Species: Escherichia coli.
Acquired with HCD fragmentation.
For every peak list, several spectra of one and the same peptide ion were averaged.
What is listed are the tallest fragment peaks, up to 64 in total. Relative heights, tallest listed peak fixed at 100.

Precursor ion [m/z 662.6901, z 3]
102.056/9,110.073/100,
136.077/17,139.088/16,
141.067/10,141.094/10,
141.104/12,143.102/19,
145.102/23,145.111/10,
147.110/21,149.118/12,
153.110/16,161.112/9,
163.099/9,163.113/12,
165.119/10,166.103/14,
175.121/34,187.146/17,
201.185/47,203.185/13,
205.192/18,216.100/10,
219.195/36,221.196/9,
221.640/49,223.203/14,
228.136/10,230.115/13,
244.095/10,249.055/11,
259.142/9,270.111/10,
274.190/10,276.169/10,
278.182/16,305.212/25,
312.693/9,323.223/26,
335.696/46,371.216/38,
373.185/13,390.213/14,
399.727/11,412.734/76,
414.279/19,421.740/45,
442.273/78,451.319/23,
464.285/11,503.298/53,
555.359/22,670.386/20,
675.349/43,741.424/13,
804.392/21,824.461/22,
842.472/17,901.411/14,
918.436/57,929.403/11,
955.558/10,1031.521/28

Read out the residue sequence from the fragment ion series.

The precursor ion (m/z 662.6901, charge 3+) has a neutral mass of 1985.048 Da.

y series read C-terminus first; origin at water plus a proton (19.018):
y1 175.121: +156.103 = R
y2 276.169: +101.048 = T
y3 390.213: +114.044 = N
y4 503.298: +113.085 = L/I
y6 675.349: +172.051 = a gap (could be D + G, in either order)
y7 804.392: +129.043 = E
y8 918.436: +114.044 = N
y9 1031.521: +113.085 = L/I
From the final y ion to the whole peptide (MH+): 954.53 = a gap, left open

We read the b series from the N-terminus, starting from a proton (1.007):
b1 442.273: +441.266 = H with the terminal +304.21
b2 555.359: +113.086 = L/I
b3 670.386: +115.027 = a mass that would fit D
b4 741.424: +71.038 = A
b5 842.472: +101.048 = T
b6 955.558: +113.086 = L/I

Putting the steps together: [iTRAQ8plex]-HL<gap 115.027>ATLLNE<gap 172.051>LNTR. This is not a full sequence. L = Leu or Ile.

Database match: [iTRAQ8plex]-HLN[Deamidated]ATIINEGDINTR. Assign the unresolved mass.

- N[Deamidated]: calculated 115.027, observed 115.027
- GD: calculated 172.048, observed 172.051
The whole peptide comes to 1985.048 Da, against 1985.048 measured.

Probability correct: 0.99
Assigned peaks: y1+ +R (175.121) | y2+ +T (276.169) | y3+ +N (390.213) | y4+ +I (503.298) | y6+ +GD (675.349) | y7+ +E (804.392) | y8+ +N (918.436) | y9+ +I (1031.521) | b1+ +[iTRAQ8plex]-H (442.273) | b1++ (221.640) | b2+ +L (555.359) | b2++ (278.182) | b3+ +N[Deamidated] (670.386) | b3++ (335.696) | b4+ +A (741.424) | b4++ (371.216) | b5+ +T (842.472) | b5++ (421.740) | b6+ +I (955.558) | y2-NH3+ (259.142) | y3-NH3+ (373.185) | y8-NH3+ (901.411) | b5-H2O+ (824.461) | b5-H2O++ (412.734) | a1+ (414.279) | internal NT (216.100) | internal IN (228.136) | internal NE (244.095) | Imm-E (102.056) | Imm-H (110.073) | intact tag (305.212)